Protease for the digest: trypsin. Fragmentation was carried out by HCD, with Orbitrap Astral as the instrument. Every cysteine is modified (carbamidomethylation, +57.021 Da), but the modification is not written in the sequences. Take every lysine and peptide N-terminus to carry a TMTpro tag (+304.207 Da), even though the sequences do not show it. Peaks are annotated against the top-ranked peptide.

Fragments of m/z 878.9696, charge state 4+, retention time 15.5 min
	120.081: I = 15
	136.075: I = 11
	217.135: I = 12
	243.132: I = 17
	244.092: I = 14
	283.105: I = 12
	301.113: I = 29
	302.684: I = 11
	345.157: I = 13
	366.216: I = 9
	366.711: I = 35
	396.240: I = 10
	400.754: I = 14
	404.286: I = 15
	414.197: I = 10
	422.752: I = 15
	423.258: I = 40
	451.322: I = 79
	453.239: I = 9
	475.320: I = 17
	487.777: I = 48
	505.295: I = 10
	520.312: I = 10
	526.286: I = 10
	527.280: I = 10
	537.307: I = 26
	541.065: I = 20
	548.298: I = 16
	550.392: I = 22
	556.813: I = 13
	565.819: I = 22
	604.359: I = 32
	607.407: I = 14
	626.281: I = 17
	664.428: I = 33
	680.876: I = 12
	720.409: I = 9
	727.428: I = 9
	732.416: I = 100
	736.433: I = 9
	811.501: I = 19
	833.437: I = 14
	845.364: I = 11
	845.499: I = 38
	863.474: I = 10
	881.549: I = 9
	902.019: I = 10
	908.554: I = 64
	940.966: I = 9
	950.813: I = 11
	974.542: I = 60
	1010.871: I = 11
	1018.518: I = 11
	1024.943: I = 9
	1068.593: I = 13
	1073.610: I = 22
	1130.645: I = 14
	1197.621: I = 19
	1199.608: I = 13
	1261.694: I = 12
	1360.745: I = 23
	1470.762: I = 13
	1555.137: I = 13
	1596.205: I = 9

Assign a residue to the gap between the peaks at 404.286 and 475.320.
Taking the difference yields 71.034, in agreement with alanine (A), residue mass 71.037.

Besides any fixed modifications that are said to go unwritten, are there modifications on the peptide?
None to report.

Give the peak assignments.
732.416 is b4, 451.322 is y1, 908.554 is y6, 974.542 is b6, 845.499 is b5, 664.428 is y4, 604.359 is b3, 301.113 is int(NEG), 1360.745 is b10, 550.392 is y2, 1073.610 is b7, 1197.621 is y8, 811.501 is y5, 475.320 is b2, 243.132 is int(LE), 404.286 is b1, 120.081 is imm(F), 1130.645 is b8, 244.092 is int(NE), 607.407 is y3, 1470.762 is y11, 345.157 is int(GMVG), 1068.593 is y7, 1261.694 is b9, 283.105 is int(NEG-H2O), 526.286 is y7-NH3²⁺, 414.197 is int(NEGL)

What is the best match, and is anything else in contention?
VAEQLEVGMVGVNEGLISSVECPFGGVK
Estimated confidence: very high
Other candidates: -

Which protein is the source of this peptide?
Succinate-semialdehyde dehydrogenase, mitochondrial (ALDH5A1, P51649), residues 481 to 508.

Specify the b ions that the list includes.
b1, b2, b3, b4, b5, b6, b7, b8, b9 and b10.